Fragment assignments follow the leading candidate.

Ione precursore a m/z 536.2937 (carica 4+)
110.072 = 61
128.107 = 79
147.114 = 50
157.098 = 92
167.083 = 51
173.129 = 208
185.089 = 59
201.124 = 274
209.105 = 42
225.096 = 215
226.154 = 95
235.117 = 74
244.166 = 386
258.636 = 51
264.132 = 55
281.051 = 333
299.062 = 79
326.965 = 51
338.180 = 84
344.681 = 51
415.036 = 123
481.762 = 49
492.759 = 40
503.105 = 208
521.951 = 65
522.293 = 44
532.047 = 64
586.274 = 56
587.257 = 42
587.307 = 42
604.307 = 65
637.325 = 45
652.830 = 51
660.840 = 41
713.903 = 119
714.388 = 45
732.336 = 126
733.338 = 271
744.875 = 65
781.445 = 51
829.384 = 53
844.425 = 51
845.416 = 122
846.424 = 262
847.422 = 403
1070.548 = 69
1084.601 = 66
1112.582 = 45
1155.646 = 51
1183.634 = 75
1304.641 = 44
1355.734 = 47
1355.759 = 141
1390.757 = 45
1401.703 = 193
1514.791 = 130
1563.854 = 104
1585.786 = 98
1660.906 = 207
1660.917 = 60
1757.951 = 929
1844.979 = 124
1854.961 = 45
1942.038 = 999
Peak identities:
147.114,y1+
244.166,y2+
781.445,y7+
1355.734,y12+
713.903,y13++
1563.854,y14+
521.951,y14+++
1660.906,y15+
1757.951,y16+
1844.979,y17+
1942.038,y18+
201.124,b2+
226.154,y2-H2O+
173.129,a2+
209.105,int HA
110.072,imm H
Sequence: VTPSPPHATMVSRPQAQIPK
Confidence: 99%
Not ruled out: none in contention
Chemical formula: C94H156N28O27S
Error: +1.9 ppm
Matched intensity: 45%
Bonds covered: 10 of 19
Observed mass: 2141.146 Da

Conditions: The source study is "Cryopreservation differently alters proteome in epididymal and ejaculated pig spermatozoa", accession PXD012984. Sample species: Sus scrofa domesticus. Peptides were produced with trypsin as the protease. Spectra from TripleTOF 5600.